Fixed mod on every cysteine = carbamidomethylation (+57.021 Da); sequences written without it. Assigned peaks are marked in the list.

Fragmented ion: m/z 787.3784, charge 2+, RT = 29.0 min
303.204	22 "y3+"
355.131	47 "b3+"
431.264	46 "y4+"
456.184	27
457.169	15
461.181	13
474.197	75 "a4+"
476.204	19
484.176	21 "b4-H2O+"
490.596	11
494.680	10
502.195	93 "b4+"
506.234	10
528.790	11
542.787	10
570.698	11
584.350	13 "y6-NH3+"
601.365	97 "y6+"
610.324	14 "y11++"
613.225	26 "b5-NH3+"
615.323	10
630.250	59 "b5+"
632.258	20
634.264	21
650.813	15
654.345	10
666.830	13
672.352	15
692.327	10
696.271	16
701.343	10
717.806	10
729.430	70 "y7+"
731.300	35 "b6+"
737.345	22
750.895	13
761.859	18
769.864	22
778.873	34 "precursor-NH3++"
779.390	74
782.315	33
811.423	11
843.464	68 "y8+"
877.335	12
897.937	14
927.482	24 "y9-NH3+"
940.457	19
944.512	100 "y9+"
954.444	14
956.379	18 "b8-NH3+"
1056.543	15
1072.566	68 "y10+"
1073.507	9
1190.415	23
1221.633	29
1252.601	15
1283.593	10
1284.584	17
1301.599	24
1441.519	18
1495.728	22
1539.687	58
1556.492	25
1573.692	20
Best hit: [Gln->pyro-Glu]-QENFQTNQGIQGVK
Assignment confidence: 99%
Calculated mass: 1572.7532 Da
Error: -7.0 ppm
Intensity explained: 53%
Bond coverage: 8 of 13
Organism: Flavobacterium johnsoniae
Stretches of unproven order: Q1-N3, G9-I10, G12-K14

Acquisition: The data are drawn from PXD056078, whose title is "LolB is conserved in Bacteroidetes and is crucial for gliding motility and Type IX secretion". This one is from Flavobacterium johnsoniae. Digestion enzyme: trypsin. Instrument for these spectra: timsTOF Pro.